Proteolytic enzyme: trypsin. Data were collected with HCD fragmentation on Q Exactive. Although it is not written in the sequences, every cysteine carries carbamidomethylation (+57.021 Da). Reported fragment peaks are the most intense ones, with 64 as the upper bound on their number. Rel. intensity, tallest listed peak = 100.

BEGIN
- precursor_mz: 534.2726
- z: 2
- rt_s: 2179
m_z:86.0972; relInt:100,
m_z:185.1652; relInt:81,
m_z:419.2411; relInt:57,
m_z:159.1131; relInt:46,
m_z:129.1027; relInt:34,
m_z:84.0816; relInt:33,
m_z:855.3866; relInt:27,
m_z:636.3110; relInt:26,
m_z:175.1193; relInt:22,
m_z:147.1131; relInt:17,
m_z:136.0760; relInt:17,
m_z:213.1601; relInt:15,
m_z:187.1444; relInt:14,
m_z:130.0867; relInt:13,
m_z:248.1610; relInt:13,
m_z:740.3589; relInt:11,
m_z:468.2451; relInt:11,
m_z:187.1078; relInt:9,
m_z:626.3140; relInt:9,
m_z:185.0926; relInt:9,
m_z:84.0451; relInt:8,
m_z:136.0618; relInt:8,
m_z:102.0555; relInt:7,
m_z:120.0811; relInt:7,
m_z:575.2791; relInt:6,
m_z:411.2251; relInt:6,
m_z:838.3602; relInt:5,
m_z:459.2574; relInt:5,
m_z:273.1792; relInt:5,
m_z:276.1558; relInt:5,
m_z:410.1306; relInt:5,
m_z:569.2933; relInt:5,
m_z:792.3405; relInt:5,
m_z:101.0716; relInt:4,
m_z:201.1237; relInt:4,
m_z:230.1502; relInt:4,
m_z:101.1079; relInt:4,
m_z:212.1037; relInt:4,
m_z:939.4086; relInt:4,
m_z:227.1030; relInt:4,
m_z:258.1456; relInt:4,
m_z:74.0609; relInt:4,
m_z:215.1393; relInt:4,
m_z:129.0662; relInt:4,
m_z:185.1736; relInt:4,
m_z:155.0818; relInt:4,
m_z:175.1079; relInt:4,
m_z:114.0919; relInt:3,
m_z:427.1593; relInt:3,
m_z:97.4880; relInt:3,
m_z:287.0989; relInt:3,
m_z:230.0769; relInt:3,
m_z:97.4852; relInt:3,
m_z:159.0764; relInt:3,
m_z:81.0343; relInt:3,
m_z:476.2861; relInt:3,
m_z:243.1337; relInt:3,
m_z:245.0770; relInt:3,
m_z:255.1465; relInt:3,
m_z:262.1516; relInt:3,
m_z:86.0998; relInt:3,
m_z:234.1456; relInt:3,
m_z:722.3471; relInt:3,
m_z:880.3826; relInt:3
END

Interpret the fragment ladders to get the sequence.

Converting the precursor at m/z 534.2726 (2+) to neutral mass gives 1066.531 Da.

y series read C-terminus first; origin at water plus a proton (19.018):
y1 147.1131: +128.0953 = K
y2 248.1610: +101.0479 = T
y3 411.2251: +163.0641 = Y
y4 468.2451: +57.0200 = G
y5 569.2933: +101.0482 = T
y6 626.3140: +57.0207 = G
y7 740.3589: +114.0449 = N
y8 855.3866: +115.0277 = D
Subtracting the last y ion from MH+: 212.15 = a gap (could be L/I + V, in either order)

Sequence with mass gaps: <gap 212.15>DNGTGYTK.

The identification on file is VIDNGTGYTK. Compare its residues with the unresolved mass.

The gap of 212.15 is VI, calculated 212.152.
Whole peptide: calculated 1066.529 Da, measured 1066.531.

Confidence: 0.99
Peaks accounted for:
- 74.0609: immonium T
- 84.0816: immonium K-NH3
- 86.0972: immonium L/I
- 101.1079: immonium K
- 129.1027: y1-H2O
- 130.0867: y1-NH3
- 136.0760: immonium Y
- 147.1131: y1
- 159.0764: GT internal
- 185.1652: a2
- 213.1601: b2
- 230.0769: DN internal
- 230.1502: y2-H2O
- 248.1610: y2
- 287.0989: DNG internal
- 411.2251: y3
- 468.2451: y4
- 569.2933: y5
- 626.3140: y6
- 722.3471: y7-H2O
- 740.3589: y7
- 838.3602: y8-NH3
- 855.3866: y8